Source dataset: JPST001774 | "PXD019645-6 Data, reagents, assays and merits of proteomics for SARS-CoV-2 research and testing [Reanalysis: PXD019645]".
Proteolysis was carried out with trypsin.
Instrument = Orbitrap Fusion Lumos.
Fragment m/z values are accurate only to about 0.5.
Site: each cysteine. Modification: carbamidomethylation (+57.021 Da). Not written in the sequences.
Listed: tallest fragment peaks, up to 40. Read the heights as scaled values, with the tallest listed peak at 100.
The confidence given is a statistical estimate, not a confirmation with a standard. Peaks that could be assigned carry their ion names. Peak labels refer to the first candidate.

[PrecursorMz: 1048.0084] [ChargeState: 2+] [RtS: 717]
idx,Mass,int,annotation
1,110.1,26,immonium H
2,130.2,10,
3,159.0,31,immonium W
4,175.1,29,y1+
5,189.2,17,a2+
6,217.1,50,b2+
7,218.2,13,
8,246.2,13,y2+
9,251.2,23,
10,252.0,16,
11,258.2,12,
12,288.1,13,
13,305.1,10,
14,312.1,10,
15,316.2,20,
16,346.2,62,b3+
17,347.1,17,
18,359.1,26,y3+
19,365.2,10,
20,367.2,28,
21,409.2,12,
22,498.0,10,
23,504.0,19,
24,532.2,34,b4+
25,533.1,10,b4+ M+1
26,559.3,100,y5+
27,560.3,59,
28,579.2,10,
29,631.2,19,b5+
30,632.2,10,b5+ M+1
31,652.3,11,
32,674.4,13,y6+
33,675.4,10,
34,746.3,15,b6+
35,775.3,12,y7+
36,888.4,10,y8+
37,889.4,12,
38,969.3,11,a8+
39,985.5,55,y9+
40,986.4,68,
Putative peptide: SEEWVDNHLPLTDAELAR (0.99)
PTMs: none; Formula: C91H139N25O32; Calculated mass: 2094.0018 Da; Mass error: +0.2 ppm; Backbone bonds with an ion: 13 of 17; Observed mass: 2094.002 Da; Order not fixed by the main ion series: S1-E2, N7-L9, A14-E15